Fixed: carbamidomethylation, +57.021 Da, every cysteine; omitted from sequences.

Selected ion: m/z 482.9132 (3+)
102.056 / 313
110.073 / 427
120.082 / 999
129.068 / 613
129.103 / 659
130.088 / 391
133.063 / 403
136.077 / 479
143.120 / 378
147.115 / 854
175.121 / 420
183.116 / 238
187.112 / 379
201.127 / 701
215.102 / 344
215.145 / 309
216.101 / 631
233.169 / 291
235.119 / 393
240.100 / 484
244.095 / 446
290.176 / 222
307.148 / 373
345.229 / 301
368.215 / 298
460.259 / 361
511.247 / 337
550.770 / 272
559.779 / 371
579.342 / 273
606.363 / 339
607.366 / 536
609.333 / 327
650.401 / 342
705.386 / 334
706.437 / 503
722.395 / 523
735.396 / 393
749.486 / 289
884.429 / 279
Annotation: immonium H 110.073, immonium F 120.082, y1-H2O 129.103, y1-NH3 130.088, y1 147.115, b2 216.101, y2 307.148, y8^2+ 511.247, y9-H2O^2+ 550.770, y9^2+ 559.779, y7 884.429
Best candidate: TNLPHTDFTLCK [0.99]
Modifications: only the fixed ones
Chemical formula: C63H99N17O20S
Calculated mass: 1445.6973 Da
Precursor error: +14.1 ppm
Backbone bonds with an ion: 6 of 11
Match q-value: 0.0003
Neutral mass: 1445.718 Da
Termini: one end was not made by the enzyme

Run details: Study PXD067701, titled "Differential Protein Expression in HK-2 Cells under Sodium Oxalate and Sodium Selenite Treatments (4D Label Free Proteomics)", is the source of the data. Sample species: Homo sapiens. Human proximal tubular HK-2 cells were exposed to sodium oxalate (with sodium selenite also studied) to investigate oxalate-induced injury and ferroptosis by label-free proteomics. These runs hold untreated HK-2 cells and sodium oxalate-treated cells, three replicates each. Experimental condition: strain: HK-2; material: cells. Enzyme used for proteolysis: trypsin. Acquisition: HCD on Q Exactive.